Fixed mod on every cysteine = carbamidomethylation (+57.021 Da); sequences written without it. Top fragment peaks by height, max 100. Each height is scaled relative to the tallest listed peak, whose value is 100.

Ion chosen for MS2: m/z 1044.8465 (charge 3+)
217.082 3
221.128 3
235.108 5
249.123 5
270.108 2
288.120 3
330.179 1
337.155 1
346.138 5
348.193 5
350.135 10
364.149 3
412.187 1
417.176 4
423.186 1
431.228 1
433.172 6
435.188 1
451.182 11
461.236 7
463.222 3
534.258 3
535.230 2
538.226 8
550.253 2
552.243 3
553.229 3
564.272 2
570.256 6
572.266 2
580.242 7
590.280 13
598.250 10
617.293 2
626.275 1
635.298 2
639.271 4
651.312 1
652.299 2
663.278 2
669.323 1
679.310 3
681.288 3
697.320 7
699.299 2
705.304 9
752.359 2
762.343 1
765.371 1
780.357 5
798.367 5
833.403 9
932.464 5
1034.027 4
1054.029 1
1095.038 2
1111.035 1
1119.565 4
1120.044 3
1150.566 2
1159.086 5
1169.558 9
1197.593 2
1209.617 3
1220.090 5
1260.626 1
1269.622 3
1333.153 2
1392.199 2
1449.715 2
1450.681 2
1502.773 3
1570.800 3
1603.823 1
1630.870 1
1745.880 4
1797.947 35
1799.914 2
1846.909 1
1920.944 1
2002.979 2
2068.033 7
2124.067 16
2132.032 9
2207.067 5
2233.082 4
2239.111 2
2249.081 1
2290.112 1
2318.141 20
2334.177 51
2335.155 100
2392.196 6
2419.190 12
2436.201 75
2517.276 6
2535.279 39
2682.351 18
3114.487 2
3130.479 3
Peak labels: y5+ 461.236; y6+ 590.280; y7+ 705.304; y8+ 833.403; y9+ 932.464; y15+ 1570.800; y17+ 1797.947; y20++ 1034.027; y21+ 2124.067; y22++ 1119.565; y23+ 2335.155; y24+ 2436.201; y25+ 2535.279; y26+ 2682.351; y27++ 1392.199; y28++ 1449.715; b2+ 235.108; b3+ 350.135; b4+ 451.182; b5+ 598.250; b6+ 697.320; b7+ 798.367; b22++ 1150.566; y6-H2O+ 572.266; y21-NH3++ 1054.029; y23-NH3+ 2318.141; y23-H2O++ 1159.086; y24-NH3+ 2419.190; y25-H2O+ 2517.276; y26-NH3++ 1333.153; b4-H2O+ 433.172; b5-H2O+ 580.242; b6-H2O+ 679.310; b7-H2O+ 780.357; a4+ 423.186; a5+ 570.256; a6+ 669.323; internal-DT 217.082; internal-TF-CO 221.128; internal-TF 249.123; internal-PGD 270.108; internal-ADT 288.120; internal-TFV-H2O 330.179; internal-DTF-H2O 346.138; internal-TFV 348.193; internal-DTF 364.149; internal-ADTF 435.188; internal-PNGPGD 538.226
Interpretation: YADTFVTPNGPGDARPTAQQIVKDEGAEGK (very strong, 99%)
Monoisotopic mass: 3131.5160 Da
Mass error: +0.5 ppm
Backbone bonds with an ion: 16 of 29
Precursor neutral mass: 3131.518 Da
Residues the ladder does not order: Y1-A2, P11-D13, A14-R15, P16-I21, G26-K30

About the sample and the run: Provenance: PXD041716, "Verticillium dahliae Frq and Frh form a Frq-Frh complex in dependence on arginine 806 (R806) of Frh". Sample origin: Verticillium dahliae JR2. Experimental condition: strain: JR2; material: mycelium; medium: simulated xylem medium; time: 2 days; extract: GFP pull-down eluate. The digestion used trypsin. The mass spectrometer was Q Exactive HF. Charge deconvolution was applied to those fragments whose charge was readable.